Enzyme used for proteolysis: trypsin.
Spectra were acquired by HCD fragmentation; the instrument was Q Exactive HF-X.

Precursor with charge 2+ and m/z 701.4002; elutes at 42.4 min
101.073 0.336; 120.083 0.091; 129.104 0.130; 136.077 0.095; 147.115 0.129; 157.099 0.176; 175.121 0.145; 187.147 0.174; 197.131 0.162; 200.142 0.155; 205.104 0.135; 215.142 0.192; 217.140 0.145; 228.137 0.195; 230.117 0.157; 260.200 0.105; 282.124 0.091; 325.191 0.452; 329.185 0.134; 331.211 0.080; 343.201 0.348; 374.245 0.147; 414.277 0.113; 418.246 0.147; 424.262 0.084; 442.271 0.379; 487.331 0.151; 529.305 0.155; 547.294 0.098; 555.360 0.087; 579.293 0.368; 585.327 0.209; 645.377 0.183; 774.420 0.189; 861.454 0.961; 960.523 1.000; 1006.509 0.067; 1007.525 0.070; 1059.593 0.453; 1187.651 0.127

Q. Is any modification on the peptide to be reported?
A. None.

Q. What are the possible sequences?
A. LTQVVSENLSGVR
Estimated confidence: 99%

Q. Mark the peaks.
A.
  175.121 y1 +R
  331.211 y3 +GV
  418.246 y4 +S
  645.377 y6 +NL
  774.420 y7 +E
  861.454 y8 +S
  960.523 y9 +V
  1059.593 y10 +V
  1187.651 y11 +Q
  215.142 b2 +LT
  343.201 b3 +Q
  442.271 b4 +V
  585.327 y11-18^2+
  197.131 b2-18
  325.191 b3-18
  424.262 b4-18
  187.147 a2
  414.277 a4
  129.104 GV-28 internal
  157.099 GV internal
  200.142 QV-28 internal
  228.137 QV internal
  230.117 TQ internal
  329.185 TQV internal
  101.073 imm(Q)

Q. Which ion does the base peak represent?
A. Ion y9 is the peak at m/z 960.523: the last 9 residues (VSENLSGVR), charge 1+.

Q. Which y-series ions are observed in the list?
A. y1, y3, y4, y6, y7, y8, y9, y10 and y11.

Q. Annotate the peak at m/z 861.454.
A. The signal at m/z 861.454 is annotated y8: the last 8 residues (SENLSGVR), charge 1+.